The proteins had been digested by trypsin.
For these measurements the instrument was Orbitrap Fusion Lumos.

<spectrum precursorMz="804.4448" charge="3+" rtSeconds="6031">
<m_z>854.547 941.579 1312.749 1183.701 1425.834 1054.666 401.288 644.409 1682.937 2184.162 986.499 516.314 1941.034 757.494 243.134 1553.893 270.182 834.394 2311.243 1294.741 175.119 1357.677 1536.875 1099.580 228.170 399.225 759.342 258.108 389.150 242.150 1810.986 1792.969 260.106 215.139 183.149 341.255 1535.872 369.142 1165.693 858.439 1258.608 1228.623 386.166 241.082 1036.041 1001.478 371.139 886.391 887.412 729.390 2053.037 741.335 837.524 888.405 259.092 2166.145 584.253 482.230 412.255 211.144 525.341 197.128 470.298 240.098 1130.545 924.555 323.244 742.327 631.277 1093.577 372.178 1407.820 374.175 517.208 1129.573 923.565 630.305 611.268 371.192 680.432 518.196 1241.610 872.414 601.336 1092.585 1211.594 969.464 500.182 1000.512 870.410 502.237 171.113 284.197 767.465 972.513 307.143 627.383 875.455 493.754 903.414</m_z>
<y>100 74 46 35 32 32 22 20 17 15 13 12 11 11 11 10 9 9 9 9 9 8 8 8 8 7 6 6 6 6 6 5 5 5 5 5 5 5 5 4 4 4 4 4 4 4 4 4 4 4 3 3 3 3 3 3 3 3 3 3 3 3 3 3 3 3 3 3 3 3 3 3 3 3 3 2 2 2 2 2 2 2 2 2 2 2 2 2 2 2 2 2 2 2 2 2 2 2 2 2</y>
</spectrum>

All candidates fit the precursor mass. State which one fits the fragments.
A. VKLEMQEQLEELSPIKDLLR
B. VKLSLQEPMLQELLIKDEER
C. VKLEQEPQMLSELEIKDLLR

VKLEMQEQLEELSPIKDLLR, candidate A. A count of matched b and y ions gives 28 for A, 6 for B and 11 for C.

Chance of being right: 0.99
Peak labels:
| m/z | ion |
|---|---|
| 175.119 | y1 |
| 211.144 | b2-NH3 |
| 215.139 | internal LE-CO |
| 228.170 | b2 |
| 240.098 | internal QE-H2O |
| 241.082 | internal EE-H2O |
| 242.150 | internal QL |
| 243.134 | internal LE |
| 258.108 | internal QE |
| 259.092 | internal EE |
| 260.106 | internal MQ |
| 323.244 | b3-H2O |
| 341.255 | b3 |
| 371.139 | internal EMQ-H2O |
| 371.192 | internal EQL |
| 372.178 | internal LEE |
| 374.175 | internal LEM |
| 386.166 | internal QEQ |
| 389.150 | internal EMQ |
| 401.288 | y3 |
| 470.298 | b4 |
| 493.754 | b8²⁺ |
| 502.237 | internal LEMQ |
| 516.314 | y4 |
| 517.208 | internal MQEQ |
| 601.336 | b5 |
| 627.383 | y5-NH3 |
| 644.409 | y5 |
| 680.432 | internal PIKDLL |
| 729.390 | b6 |
| 757.494 | y6 |
| 837.524 | y7-NH3 |
| 854.547 | y7 |
| 858.439 | b7 |
| 875.455 | b15-H2O²⁺ |
| 923.565 | y8-H2O |
| 924.555 | y8-NH3 |
| 941.579 | y8 |
| 969.464 | b8-NH3 |
| 986.499 | b8 |
| 1036.041 | y17²⁺ |
| 1054.666 | y9 |
| 1092.585 | y18²⁺ |
| 1099.580 | b9 |
| 1165.693 | y10-H2O |
| 1183.701 | y10 |
| 1211.594 | b10-NH3 |
| 1228.623 | b10 |
| 1294.741 | y11-H2O |
| 1312.749 | y11 |
| 1357.677 | b11 |
| 1407.820 | y12-H2O |
| 1425.834 | y12 |
| 1535.872 | y13-H2O |
| 1536.875 | y13-NH3 |
| 1553.893 | y13 |
| 1682.937 | y14 |
| 1792.969 | y15-H2O |
| 1810.986 | y15 |
| 2166.145 | y18-H2O |
| 2184.162 | y18 |